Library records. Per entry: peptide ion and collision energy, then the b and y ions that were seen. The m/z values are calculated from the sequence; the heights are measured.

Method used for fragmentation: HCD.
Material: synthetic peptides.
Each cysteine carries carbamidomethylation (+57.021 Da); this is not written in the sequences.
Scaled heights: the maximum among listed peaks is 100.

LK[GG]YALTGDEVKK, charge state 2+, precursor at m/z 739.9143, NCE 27
mz[1123.599] = 100 "y10"
mz[960.536] = 31 "y9"
mz[356.229] = 25 "b2"
mz[683.372] = 24 "y11 2+"
mz[776.415] = 20 "y7"
mz[889.499] = 19 "y8"
mz[703.414] = 17 "b5"
mz[519.293] = 16 "b3"
mz[675.367] = 12 "y6"
mz[503.319] = 9 "y4"
mz[275.208] = 8 "y2"
mz[590.330] = 7 "b4"
mz[1204.621] = 6 "b10"
mz[147.113] = 5 "y1"
mz[804.461] = 5 "b6"
mz[374.276] = 4 "y3"
mz[1332.716] = 4 "b11"
mz[553.280] = 3 "b9 2+"

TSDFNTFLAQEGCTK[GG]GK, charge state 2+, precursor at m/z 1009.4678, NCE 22
mz[1092.510] = 100 "y9"
mz[1205.594] = 74 "y10"
mz[1021.473] = 67 "y8"
mz[893.415] = 51 "y7"
mz[1352.663] = 42 "y11"
mz[764.372] = 41 "y6"
mz[1453.710] = 27 "y12"
mz[857.914] = 24 "y14 2+"
mz[926.425] = 23 "b8"
mz[813.341] = 17 "b7"
mz[997.463] = 17 "b9"
mz[204.134] = 15 "y2"
mz[666.273] = 15 "b6"
mz[915.428] = 14 "y15 2+"
mz[547.320] = 13 "y4"
mz[784.380] = 13 "y13 2+"
mz[1125.521] = 13 "b10"
mz[565.225] = 11 "b5"
mz[304.114] = 9 "b3"
mz[1567.753] = 9 "y13"
mz[1254.564] = 8 "b11"
mz[446.272] = 7 "y3"
mz[451.182] = 7 "b4"
mz[1814.801] = 7 "b15"
mz[907.904] = 6 "b15 2+"

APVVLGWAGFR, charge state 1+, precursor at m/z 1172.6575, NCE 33
mz[367.234] = 100 "b4"
mz[175.119] = 77 "y1"
mz[268.166] = 77 "b3"
mz[723.419] = 49 "b7"
mz[537.340] = 44 "b6"
mz[794.456] = 35 "b8"
mz[693.347] = 33 "y6"
mz[480.318] = 32 "b5"
mz[450.246] = 22 "y4"
mz[169.097] = 21 "b2"
mz[636.325] = 21 "y5"
mz[379.209] = 20 "y3"
mz[806.431] = 20 "y7"
mz[851.477] = 15 "b9"
mz[998.546] = 15 "b10"
mz[1004.568] = 11 "y9"
mz[905.499] = 10 "y8"
mz[1101.620] = 8 "y10"
mz[322.187] = 7 "y2"

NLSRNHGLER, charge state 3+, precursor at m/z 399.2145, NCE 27
mz[484.755] = 100 "y8 2+"
mz[474.267] = 33 "y4"
mz[541.297] = 25 "y9 2+"
mz[175.119] = 14 "y1"
mz[417.246] = 7 "y3"
mz[306.167] = 6 "y5 2+"
mz[585.310] = 6 "b5"
mz[228.134] = 4 "b2"
mz[361.688] = 4 "b6 2+"
mz[390.199] = 4 "b7 2+"
mz[441.239] = 4 "y7 2+"
mz[304.162] = 3 "y2"
mz[363.188] = 1 "y6 2+"
mz[725.369] = 1 "y6"

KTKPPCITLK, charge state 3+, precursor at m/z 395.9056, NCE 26
mz[414.736] = 100 "y7 2+"
mz[828.465] = 82 "y7"
mz[147.113] = 39 "y1"
mz[529.307] = 32 "y9 2+"
mz[230.150] = 29 "b2"
mz[478.784] = 18 "y8 2+"
mz[731.412] = 18 "y6"
mz[463.760] = 11 "b8 2+"
mz[474.329] = 11 "y4"
mz[520.302] = 11 "b9 2+"
mz[260.197] = 7 "y2"
mz[361.245] = 7 "y3"
mz[634.359] = 7 "y5"
mz[366.210] = 4 "y6 2+"
mz[413.236] = 4 "b7 2+"

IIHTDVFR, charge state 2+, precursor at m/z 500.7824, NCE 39
mz[637.330] = 100 "y5"
mz[421.256] = 72 "y3"
mz[774.389] = 53 "y6"
mz[387.698] = 41 "y6 2+"
mz[175.119] = 40 "y1"
mz[536.283] = 33 "y4"
mz[364.234] = 10 "b3"
mz[322.187] = 8 "y2"
mz[887.473] = 5 "y7"
mz[227.175] = 2 "b2"

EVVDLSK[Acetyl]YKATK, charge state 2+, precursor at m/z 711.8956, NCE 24
mz[597.840] = 100 "y10 2+"
mz[1095.604] = 63 "y9"
mz[867.493] = 52 "y7"
mz[229.118] = 46 "b2"
mz[1194.673] = 40 "y10"
mz[548.306] = 25 "y9 2+"
mz[980.578] = 25 "y8"
mz[443.214] = 21 "b4"
mz[319.198] = 18 "y3"
mz[610.356] = 18 "y5"
mz[647.374] = 18 "y11 2+"
mz[490.792] = 17 "y8 2+"
mz[780.461] = 16 "y6"
mz[248.160] = 13 "y2"
mz[147.113] = 11 "y1"
mz[556.298] = 11 "b5"
mz[328.187] = 10 "b3"
mz[447.293] = 10 "y4"
mz[1276.678] = 10 "b11"
mz[1175.631] = 9 "b10"
mz[976.499] = 5 "b8"
mz[643.330] = 2 "b6"
mz[813.435] = 2 "b7"

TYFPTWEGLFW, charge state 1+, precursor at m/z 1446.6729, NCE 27
mz[1035.493] = 100 "y8"
mz[1095.515] = 49 "b9"
mz[1182.562] = 38 "y9"
mz[796.366] = 31 "b6"
mz[1242.583] = 29 "b10"
mz[982.430] = 25 "b8"
mz[837.393] = 24 "y6"
mz[265.118] = 23 "b2"
mz[925.409] = 21 "b7"
mz[352.166] = 19 "y2"
mz[412.187] = 18 "b3"
mz[610.287] = 8 "b5"
mz[509.239] = 7 "b4"

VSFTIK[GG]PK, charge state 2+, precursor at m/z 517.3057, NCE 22
mz[424.255] = 100 "y6 2+"
mz[847.504] = 100 "y6"
mz[700.435] = 84 "y5"
mz[486.303] = 66 "y3"
mz[187.108] = 64 "b2"
mz[599.388] = 61 "y4"
mz[934.536] = 49 "y7"
mz[244.166] = 44 "y2"
mz[467.771] = 31 "y7 2+"
mz[790.446] = 28 "b6"
mz[435.224] = 22 "b4"
mz[548.308] = 12 "b5"
mz[334.176] = 6 "b3"
mz[350.721] = 2 "y5 2+"
mz[147.113] = 1 "y1"

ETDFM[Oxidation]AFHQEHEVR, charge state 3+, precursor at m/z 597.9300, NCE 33
mz[576.781] = 100 "y9 2+"
mz[467.728] = 95 "y7 2+"
mz[274.187] = 66 "y2"
mz[650.299] = 62 "y10 2+"
mz[541.262] = 53 "y8 2+"
mz[797.390] = 45 "y6"
mz[540.289] = 38 "y4"
mz[781.346] = 31 "y12 2+"
mz[669.331] = 30 "y5"
mz[175.119] = 28 "y1"
mz[934.449] = 26 "y7"
mz[723.833] = 25 "y11 2+"
mz[403.230] = 19 "y3"
mz[270.648] = 11 "y4 2+"
mz[231.098] = 8 "b2"
mz[1081.517] = 8 "y8"
mz[399.199] = 6 "y6 2+"
mz[831.870] = 5 "y13 2+"
mz[1152.554] = 5 "y9"

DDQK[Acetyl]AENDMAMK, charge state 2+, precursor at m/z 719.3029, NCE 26
mz[909.380] = 100 "y8"
mz[838.343] = 43 "y7"
mz[1079.486] = 37 "y9"
mz[529.225] = 33 "b4"
mz[595.258] = 23 "y5"
mz[709.301] = 18 "y6"
mz[359.120] = 16 "b3"
mz[604.276] = 15 "y10 2+"
mz[278.153] = 11 "y2"
mz[349.190] = 10 "y3"
mz[147.113] = 9 "y1"
mz[231.061] = 8 "b2"
mz[480.231] = 7 "y4"
mz[600.262] = 7 "b5"
mz[540.247] = 3 "y9 2+"
mz[729.305] = 2 "b6"
mz[1207.545] = 2 "y10"

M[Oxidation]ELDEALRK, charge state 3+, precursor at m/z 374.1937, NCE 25
mz[366.206] = 100 "y6 2+"
mz[422.748] = 84 "y7 2+"
mz[244.171] = 56 "y4 2+"
mz[416.298] = 52 "y3"
mz[308.692] = 41 "y5 2+"
mz[487.269] = 35 "y8 2+"
mz[487.335] = 33 "y4"
mz[731.405] = 23 "y6"
mz[616.378] = 20 "y5"
mz[303.214] = 18 "y2"
mz[277.085] = 13 "b2"
mz[505.196] = 12 "b4"
mz[208.653] = 11 "y3 2+"
mz[147.113] = 9 "y1"
mz[390.169] = 7 "b3"
mz[634.239] = 6 "b5"
mz[152.111] = 2 "y2 2+"

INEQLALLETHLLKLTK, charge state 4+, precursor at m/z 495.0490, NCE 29
mz[654.916] = 100 "y11 2+"
mz[598.374] = 90 "y10 2+"
mz[690.435] = 43 "y12 2+"
mz[485.235] = 41 "b4"
mz[541.832] = 39 "y9 2+"
mz[477.311] = 21 "y8 2+"
mz[669.357] = 18 "b6"
mz[228.134] = 9 "b2"
mz[746.977] = 9 "y13 2+"
mz[248.160] = 8 "y2"
mz[357.177] = 8 "b3"
mz[399.252] = 7 "y10 3+"
mz[426.787] = 7 "y7 2+"
mz[436.947] = 7 "y11 3+"
mz[715.508] = 7 "y6"
mz[602.424] = 6 "y5"
mz[953.614] = 6 "y8"
mz[147.113] = 5 "y1"
mz[361.245] = 5 "y3"
mz[852.567] = 5 "y7"
mz[1082.657] = 5 "y9"
mz[489.340] = 4 "y4"
mz[782.441] = 4 "b7"
mz[811.006] = 4 "y14 2+"
mz[1195.741] = 2 "y10"
mz[460.626] = 1 "y12 3+"
mz[611.028] = 1 "b16 3+"
mz[622.035] = 1 "y16 3+"

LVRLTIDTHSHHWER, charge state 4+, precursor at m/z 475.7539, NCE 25
mz[363.837] = 100 "y8 3+"
mz[602.766] = 93 "y9 2+"
mz[314.154] = 53 "y4 2+"
mz[596.308] = 53 "y14 3+"
mz[811.504] = 53 "b7"
mz[583.393] = 47 "b5"
mz[545.252] = 43 "y8 2+"
mz[490.241] = 33 "y3"
mz[494.728] = 30 "y7 2+"
mz[563.285] = 27 "y13 3+"
mz[426.199] = 20 "y6 2+"
mz[637.354] = 20 "b11 2+"
mz[659.308] = 20 "y10 2+"
mz[292.200] = 13 "b5 2+"
mz[330.155] = 13 "y7 3+"
mz[627.300] = 13 "y4"
mz[175.119] = 10 "y1"
mz[402.180] = 10 "y9 3+"
mz[406.255] = 10 "b7 2+"
mz[213.160] = 7 "b2"
mz[304.162] = 7 "y2"
mz[439.874] = 7 "y10 3+"
mz[470.925] = 7 "b12 3+"
mz[482.345] = 7 "b4"
mz[696.477] = 7 "b6"
mz[764.359] = 7 "y5"
mz[851.391] = 7 "y6"
mz[912.551] = 7 "b8"
mz[382.683] = 3 "y5 2+"
mz[525.309] = 3 "b9 2+"